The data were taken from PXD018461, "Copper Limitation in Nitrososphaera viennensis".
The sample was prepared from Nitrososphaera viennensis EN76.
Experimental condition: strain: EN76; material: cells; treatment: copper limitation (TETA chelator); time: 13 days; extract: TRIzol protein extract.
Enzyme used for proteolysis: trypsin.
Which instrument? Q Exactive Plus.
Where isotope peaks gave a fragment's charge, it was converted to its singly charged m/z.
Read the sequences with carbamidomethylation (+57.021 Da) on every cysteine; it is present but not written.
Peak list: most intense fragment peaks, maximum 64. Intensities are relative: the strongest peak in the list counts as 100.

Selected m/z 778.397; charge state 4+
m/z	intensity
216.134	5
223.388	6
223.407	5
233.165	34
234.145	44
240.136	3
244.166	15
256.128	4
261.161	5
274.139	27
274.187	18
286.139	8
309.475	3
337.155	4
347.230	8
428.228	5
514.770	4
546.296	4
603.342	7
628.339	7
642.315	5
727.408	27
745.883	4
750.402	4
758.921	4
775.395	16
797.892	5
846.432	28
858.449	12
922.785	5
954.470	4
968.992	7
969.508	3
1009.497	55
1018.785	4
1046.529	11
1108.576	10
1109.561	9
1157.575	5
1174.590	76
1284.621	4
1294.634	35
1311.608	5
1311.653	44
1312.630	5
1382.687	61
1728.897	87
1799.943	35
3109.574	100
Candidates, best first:
1. [+43.0058]-RIDTVVMSTQHAPDIGMNQLREEVISK, probability 30%
Interpreted peaks: y2-H2O at 216.134 | y2 at 234.145 | internal-DIG at 286.139 | y3 at 347.230 | b3 at 428.228 | b9-H2O++ at 514.770 | b5 at 628.339 | b6 at 727.408 | y13-NH3++ at 750.402 | y13++ at 758.921 | b14++ at 797.892 | b7 at 858.449 | y17++ at 968.992 | b9 at 1046.529 | b10-NH3 at 1157.575 | b10 at 1174.590 | b11-NH3 at 1294.634 | b11 at 1311.653 | b12 at 1382.687 | y15 at 1728.897 | y16 at 1799.943